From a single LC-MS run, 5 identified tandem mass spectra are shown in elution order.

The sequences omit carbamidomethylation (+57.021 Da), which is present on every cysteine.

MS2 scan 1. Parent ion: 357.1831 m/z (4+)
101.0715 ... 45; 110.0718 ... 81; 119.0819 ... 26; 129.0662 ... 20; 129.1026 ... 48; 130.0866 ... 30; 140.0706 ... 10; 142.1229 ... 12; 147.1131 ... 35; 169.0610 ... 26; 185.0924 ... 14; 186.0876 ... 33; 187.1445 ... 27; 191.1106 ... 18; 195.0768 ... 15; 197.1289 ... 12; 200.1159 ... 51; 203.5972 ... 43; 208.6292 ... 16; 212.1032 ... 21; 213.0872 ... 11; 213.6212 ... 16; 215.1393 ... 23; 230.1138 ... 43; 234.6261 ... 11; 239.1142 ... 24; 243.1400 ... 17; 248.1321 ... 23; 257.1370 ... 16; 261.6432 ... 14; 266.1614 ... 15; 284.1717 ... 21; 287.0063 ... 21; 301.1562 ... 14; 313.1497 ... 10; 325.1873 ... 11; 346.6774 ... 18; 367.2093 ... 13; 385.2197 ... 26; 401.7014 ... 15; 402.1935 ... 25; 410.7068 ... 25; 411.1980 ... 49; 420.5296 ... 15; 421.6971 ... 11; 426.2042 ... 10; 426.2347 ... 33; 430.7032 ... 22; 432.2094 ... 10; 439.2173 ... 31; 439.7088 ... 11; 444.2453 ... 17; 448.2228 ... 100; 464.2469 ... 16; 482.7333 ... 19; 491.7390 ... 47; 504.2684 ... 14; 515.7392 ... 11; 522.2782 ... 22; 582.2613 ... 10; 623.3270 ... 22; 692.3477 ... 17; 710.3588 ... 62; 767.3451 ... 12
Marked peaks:
  147.1131 y1 +K
  284.1717 y2 +H
  385.2197 y3 +T
  522.2782 y4 +H
  261.6432 y4 2+
  623.3270 y5 +T
  710.3588 y6 +S
  448.2228 y8 2+ +GQ
  491.7390 y9 2+ +S
  215.1393 b2 +LT
  444.2453 b4 +QT
  129.1026 y1-H2O
  130.0866 y1-NH3
  266.1614 y2-H2O
  367.2093 y3-H2O
  504.2684 y4-H2O
  692.3477 y6-H2O
  346.6774 y6-H2O 2+
  410.7068 y7-H2O 2+
  411.1980 y7-NH3 2+
  439.2173 y8-H2O 2+
  439.7088 y8-NH3 2+
  482.7333 y9-H2O 2+
  197.1289 b2-H2O
  325.1873 b3-H2O
  426.2347 b4-H2O
  187.1445 a2
  186.0876 int GQ
  212.1032 int TQ-H2O
  230.1138 int TQ
  239.1142 int TH
  101.0715 imm Q
  110.0718 imm H
Peptide candidates:
* LTQTSGQSTHTHK (99%)

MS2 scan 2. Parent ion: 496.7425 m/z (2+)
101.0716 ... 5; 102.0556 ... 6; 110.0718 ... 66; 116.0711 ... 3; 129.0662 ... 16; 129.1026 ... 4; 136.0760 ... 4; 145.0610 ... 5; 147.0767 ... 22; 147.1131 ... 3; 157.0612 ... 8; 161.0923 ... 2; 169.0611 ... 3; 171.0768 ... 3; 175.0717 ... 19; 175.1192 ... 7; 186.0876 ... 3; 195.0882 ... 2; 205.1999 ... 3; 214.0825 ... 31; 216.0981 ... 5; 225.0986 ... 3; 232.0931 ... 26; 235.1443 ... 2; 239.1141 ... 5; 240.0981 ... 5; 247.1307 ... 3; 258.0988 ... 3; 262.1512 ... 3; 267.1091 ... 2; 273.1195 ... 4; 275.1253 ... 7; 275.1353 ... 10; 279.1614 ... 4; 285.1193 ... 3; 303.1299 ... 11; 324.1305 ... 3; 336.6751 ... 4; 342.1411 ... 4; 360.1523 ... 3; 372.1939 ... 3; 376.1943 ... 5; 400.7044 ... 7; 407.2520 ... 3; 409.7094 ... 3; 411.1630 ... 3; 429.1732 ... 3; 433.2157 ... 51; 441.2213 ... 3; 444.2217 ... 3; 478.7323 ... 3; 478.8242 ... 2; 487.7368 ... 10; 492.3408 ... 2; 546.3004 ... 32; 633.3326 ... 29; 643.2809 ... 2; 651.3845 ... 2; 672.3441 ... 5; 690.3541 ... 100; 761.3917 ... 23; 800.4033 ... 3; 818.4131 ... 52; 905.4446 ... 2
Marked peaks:
  175.1192 y1 +R
  262.1512 y2 +S
  376.1943 y3 +N
  433.2157 y4 +G
  546.3004 y5 +L
  633.3326 y6 +S
  690.3541 y7 +G
  761.3917 y8 +A
  818.4131 y9 +G
  409.7094 y9 2+
  905.4446 y10 +S
  175.0717 b2 +SS
  232.0931 b3 +G
  303.1299 b4 +A
  360.1523 b5 +G
  672.3441 y7-H2O
  336.6751 y7-H2O 2+
  372.1939 y8-H2O 2+
  800.4033 y9-H2O
  400.7044 y9-H2O 2+
  444.2217 y10-H2O 2+
  157.0612 b2-H2O
  214.0825 b3-H2O
  285.1193 b4-H2O
  342.1411 b5-H2O
  429.1732 b6-H2O
  147.0767 a2
  275.1353 a4
  487.7368 parent-H2O 2+
  101.0716 int GA-CO
  129.0662 int GA
  145.0610 int SG
  186.0876 int GAG
  216.0981 int SGA
  273.1195 int SGAG
Peptide candidates:
* SSGAGSLGNSR (99%)

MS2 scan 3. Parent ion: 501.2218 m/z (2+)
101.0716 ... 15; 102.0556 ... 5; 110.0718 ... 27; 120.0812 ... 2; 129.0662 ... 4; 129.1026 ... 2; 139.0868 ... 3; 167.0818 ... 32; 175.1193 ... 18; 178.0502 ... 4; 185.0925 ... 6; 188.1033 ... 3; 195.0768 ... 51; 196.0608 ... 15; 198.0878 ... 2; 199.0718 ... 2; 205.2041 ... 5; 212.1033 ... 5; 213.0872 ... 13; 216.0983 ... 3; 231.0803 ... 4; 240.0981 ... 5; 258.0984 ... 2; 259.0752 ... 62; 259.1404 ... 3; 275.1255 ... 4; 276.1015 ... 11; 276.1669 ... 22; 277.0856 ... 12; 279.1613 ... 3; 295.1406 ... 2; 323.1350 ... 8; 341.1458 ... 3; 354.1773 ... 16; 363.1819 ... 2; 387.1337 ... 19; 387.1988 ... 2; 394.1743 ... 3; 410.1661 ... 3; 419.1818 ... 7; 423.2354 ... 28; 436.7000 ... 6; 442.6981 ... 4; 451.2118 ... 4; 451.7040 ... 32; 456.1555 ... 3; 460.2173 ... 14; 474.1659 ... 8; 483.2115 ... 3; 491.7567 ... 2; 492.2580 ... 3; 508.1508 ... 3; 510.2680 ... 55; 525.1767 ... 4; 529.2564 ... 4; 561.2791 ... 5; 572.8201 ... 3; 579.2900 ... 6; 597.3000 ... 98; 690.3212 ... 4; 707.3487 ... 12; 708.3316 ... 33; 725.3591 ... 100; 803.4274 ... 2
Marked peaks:
  175.1193 y1 +R
  276.1669 y2 +T
  423.2354 y3 +F
  510.2680 y4 +S
  597.3000 y5 +S
  725.3591 y6 +Q
  363.1819 y6 2+
  436.7000 y7 2+ +M[Oxidation]
  277.0856 b2 +EM[Oxidation]
  259.1404 y2-NH3
  492.2580 y4-H2O
  579.2900 y5-H2O
  707.3487 y6-H2O
  708.3316 y6-NH3
  354.1773 y6-H2O 2+
  213.0872 b2-CH4SO
  259.0752 b2-H2O
  341.1458 b3-CH4SO
  387.1337 b3-H2O
  474.1659 b4-H2O
  102.0556 a1
  188.1033 int QS-CO
  198.0878 int QS-H2O
  216.0983 int QS
  276.1015 int M[Oxidation]Q
  101.0716 imm Q
  120.0812 imm F
Peptide candidates:
* EM[Oxidation]QSSFTR (99%)

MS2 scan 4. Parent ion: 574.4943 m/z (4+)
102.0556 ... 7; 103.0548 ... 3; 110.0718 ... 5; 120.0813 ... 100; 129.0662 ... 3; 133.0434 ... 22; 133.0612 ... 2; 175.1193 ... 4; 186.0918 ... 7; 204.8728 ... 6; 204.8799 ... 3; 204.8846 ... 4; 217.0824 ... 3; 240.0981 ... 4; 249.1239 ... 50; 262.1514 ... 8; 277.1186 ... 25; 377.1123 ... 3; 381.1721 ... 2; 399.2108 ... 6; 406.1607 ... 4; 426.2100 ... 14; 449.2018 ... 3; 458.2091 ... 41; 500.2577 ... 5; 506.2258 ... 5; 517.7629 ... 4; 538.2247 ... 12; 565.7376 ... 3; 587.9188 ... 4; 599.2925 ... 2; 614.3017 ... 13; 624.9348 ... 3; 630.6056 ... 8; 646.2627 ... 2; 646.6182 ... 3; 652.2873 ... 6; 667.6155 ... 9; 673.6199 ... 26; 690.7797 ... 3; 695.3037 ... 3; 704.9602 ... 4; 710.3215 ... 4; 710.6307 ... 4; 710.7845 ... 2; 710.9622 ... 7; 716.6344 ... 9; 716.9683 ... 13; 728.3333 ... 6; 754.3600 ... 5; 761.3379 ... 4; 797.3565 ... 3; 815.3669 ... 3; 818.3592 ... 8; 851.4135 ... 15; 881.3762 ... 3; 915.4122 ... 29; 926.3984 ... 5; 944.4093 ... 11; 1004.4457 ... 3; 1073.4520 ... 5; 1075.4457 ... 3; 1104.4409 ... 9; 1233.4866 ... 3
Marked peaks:
  175.1193 y1 +R
  262.1514 y2 +S
  399.2108 y3 +H
  500.2577 y4 +T
  614.3017 y5 +N
  761.3379 y6 +M[Oxidation]
  381.1721 y6 2+
  818.3592 y7 +G
  915.4122 y8 +P
  458.2091 y8 2+
  1075.4457 y9 +C
  538.2247 y9 2+
  646.2627 y11 2+ +SE
  710.7845 y12 2+ +E
  881.3762 y15 2+ +NRA
  587.9188 y15 3+
  630.6056 y16 3+ +Q
  673.6199 y17 3+ +E
  716.6344 y18 3+ +E
  277.1186 b2 +FE
  406.1607 b3 +E
  1004.4457 b8
  690.7797 b11 2+ +SEC
  754.3600 y7-CH4SO
  851.4135 y8-CH4SO
  426.2100 y8-CH4SO 2+
  449.2018 y8-H2O 2+
  506.2258 y9-CH4SO 2+
  249.1239 a2
  217.0824 int ES
  377.1123 int SEC
  102.0556 imm E
  110.0718 imm H
  120.0813 imm F
  133.0434 imm C(cam)
  716.9683 y18 3+ iso1
Peptide candidates:
* FEEQNRAESECPGM[Oxidation]NTHSR (99%)

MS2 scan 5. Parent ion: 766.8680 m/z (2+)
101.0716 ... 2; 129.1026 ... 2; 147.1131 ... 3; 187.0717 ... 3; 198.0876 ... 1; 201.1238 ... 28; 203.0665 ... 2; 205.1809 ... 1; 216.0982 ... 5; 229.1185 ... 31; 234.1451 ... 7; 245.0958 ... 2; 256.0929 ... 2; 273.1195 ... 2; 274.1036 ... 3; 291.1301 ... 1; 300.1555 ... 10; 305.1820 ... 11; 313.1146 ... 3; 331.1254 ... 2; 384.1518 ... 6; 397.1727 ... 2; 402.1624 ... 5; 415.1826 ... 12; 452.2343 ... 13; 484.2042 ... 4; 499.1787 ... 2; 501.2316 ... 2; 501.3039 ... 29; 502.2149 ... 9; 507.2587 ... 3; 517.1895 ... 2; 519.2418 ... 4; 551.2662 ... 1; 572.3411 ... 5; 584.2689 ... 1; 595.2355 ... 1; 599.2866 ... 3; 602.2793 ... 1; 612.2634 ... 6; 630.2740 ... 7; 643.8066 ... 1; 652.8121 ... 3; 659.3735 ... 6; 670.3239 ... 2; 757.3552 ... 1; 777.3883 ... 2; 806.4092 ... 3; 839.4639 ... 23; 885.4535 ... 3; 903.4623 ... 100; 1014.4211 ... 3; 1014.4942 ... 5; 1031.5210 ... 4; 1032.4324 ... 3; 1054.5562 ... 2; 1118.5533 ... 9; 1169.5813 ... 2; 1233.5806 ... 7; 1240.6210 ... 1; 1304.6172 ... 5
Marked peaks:
  147.1131 y1 +K
  234.1451 y2 +S
  305.1820 y3 +A
  501.3039 y5 +PV
  572.3411 y6 +A
  659.3735 y7 +S
  806.4092 y8 +M[Oxidation]
  903.4623 y9 +P
  452.2343 y9 2+
  1031.5210 y10 +Q
  1118.5533 y11 +S
  1233.5806 y12 +D
  1304.6172 y13 +A
  652.8121 y13 2+
  229.1185 b2 +DI
  300.1555 b3 +A
  415.1826 b4 +D
  502.2149 b5 +S
  630.2740 b6 +Q
  1032.4324 b10
  129.1026 y1-H2O
  839.4639 y9-CH4SO
  885.4535 y9-H2O
  1014.4942 y10-NH3
  507.2587 y10-H2O 2+
  1054.5562 y11-CH4SO
  551.2662 y11-NH3 2+
  1169.5813 y12-CH4SO
  1240.6210 y13-CH4SO
  643.8066 y13-H2O 2+
  397.1727 b4-H2O
  484.2042 b5-H2O
  612.2634 b6-H2O
  1014.4211 b10-H2O
  201.1238 a2
  602.2793 a6
  187.0717 int AD
  198.0876 int SQ-H2O
  203.0665 int DS
  216.0982 int SQ
  245.0958 int PM[Oxidation]
  256.0929 int ADS-H2O
  274.1036 int ADS
  313.1146 int DSQ-H2O
  331.1254 int DSQ
  402.1624 int ADSQ
  599.2866 int PM[Oxidation]SAPV
  101.0716 imm Q
Peptide candidates:
* DIADSQPM[Oxidation]SAPVASK (99%)

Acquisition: Sample origin: Homo sapiens. Conditions of this sample: strain: U2OS; material: cells; method: Q Exactive HF; fraction: F1. Peptides were generated by digestion with trypsin. Fragmentation was carried out by HCD.